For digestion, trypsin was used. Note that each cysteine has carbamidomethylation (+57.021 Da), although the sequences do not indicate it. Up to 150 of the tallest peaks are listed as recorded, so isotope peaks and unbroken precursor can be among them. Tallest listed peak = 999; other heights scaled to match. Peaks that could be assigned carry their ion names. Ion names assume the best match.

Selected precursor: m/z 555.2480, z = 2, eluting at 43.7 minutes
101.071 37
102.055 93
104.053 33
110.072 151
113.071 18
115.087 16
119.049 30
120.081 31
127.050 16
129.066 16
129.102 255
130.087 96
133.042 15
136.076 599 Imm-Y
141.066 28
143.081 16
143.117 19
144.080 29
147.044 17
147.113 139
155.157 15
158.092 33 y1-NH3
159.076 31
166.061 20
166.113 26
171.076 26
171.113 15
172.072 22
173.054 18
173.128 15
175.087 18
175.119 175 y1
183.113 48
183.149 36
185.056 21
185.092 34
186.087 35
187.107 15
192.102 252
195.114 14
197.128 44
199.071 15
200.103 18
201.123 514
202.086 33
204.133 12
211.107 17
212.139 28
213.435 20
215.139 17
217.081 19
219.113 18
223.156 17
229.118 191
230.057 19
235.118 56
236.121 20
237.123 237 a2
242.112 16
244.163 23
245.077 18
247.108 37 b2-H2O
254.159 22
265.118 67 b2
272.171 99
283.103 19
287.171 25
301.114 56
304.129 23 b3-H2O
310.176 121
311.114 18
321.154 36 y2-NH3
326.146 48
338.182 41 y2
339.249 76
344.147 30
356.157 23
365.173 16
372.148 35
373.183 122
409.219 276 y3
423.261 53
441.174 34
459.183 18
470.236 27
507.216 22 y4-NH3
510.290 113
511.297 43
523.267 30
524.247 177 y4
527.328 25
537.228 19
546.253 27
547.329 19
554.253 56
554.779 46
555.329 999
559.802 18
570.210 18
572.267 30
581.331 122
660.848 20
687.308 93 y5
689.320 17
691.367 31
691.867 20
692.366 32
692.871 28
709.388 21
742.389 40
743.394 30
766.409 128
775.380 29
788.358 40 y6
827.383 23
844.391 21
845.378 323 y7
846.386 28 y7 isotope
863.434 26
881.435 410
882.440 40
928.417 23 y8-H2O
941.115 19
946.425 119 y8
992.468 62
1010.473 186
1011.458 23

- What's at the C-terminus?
  Arginine (R)

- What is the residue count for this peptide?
  The peptide is 9 residues long.

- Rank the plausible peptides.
  YTGTYN(+0.98)AYR 99%

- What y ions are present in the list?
  y1, y2, y3, y4, y5, y6, y7 and y8.

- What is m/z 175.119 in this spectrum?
  m/z 175.119 is identified as y1, representing the last residue (R), charge 1+.

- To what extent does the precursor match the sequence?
  By calculation the m/z is 555.2485, which means an error of -1.0 ppm.